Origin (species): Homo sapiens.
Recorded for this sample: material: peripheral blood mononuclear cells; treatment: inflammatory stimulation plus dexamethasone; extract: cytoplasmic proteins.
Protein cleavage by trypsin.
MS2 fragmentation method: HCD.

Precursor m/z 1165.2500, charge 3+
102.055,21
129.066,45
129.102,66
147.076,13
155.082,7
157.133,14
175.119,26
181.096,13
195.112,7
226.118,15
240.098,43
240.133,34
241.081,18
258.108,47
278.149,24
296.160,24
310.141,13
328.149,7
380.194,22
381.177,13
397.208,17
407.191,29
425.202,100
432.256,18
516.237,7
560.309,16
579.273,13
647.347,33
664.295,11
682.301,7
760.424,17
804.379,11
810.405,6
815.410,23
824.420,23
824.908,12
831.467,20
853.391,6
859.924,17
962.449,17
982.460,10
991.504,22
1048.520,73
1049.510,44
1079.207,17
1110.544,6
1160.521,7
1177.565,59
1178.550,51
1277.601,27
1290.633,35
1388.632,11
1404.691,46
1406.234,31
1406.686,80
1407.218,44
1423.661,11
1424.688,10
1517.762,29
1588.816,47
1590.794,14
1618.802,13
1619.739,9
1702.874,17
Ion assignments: 425.202: PPTE internal | 1048.520: y10 | 1177.565: y11 | 258.108: b2 | 1588.816: y15 | 1404.691: y13 | 240.098: b2-H2O | 1290.633: y12 | 647.347: y6 | 1406.234: y27 2+ | 1517.762: y14 | 175.119: y1 | 278.149: PPT-H2O internal | 296.160: PPT internal | 380.194: PGPQ internal | 991.504: y9 | 102.055: a1 | 831.467: y8 | 241.081: b2-NH3 | 432.256: y4 | 760.424: y7 | 1079.207: y31 3+ | 560.309: y5 | 310.141: PTE-H2O internal | 579.273: PPTEPG internal | 381.177: EPGP internal | 664.295: b6-H2O | 328.149: PTE internal | 682.301: b6 | 1160.521: y11-NH3
Best hit: EQPPTEPGPQSASEVEKIALNLEGC(cam)ALSQGSLR with an M+1 precursor
Probability: 0.85
Runners-up: another sequence or form (confidence 0.15)
Share of listed intensity explained: 54%; Bonds covered: 15 of 32; Protein: Opioid growth factor receptor (OGFR, Q9NZT2); Residues: 393-425; Residues whose order the peaks leave open: E1-Q2, P3-E6, P7-I18, G30-L32